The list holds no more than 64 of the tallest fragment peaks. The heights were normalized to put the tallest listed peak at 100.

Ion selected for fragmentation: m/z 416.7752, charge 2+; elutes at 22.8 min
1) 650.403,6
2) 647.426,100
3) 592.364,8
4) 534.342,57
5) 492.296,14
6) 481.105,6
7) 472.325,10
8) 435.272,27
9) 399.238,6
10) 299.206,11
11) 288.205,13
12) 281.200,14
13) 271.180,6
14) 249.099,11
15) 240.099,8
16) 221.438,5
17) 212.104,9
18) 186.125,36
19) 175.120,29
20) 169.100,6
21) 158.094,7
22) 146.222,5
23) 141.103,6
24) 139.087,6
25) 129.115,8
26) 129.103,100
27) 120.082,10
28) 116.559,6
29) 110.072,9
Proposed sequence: KVAVLFR
Conf.: 90%
Calculated monoisotopic mass: 831.5331 Da
Precursor error: +3.3 ppm
Backbone bonds with an ion: 3 of 6
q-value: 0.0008
Source protein: UDP-2,4-diacetamido-2,4, 6-trideoxy-beta-L-altropyranose hydrolase (pseG, A0A6N7IQJ0)
Observed mass: 831.536 Da
Order not fixed by the main ion series: K1-A3, L5-F6
Explained peaks: 120.082 [immonium F] | 129.115 [immonium R] | 158.094 [y1-NH3] | 175.120 [y1] | 281.200 [b3-H2O] | 299.206 [b3] | 435.272 [y3] | 534.342 [y4]

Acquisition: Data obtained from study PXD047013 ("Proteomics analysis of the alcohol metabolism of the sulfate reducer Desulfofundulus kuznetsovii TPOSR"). The sample is from Desulfofundulus sp. TPOSR. Recorded for this sample: strain: TPOSR (DSM 110707); genome: GCF_011393055.1; material: cells; treatment: lactate (20 mM) as electron donor; time: mid-exponential phase. The enzyme used for digestion was trypsin. Acquired on Orbitrap Exploris 480 with HCD.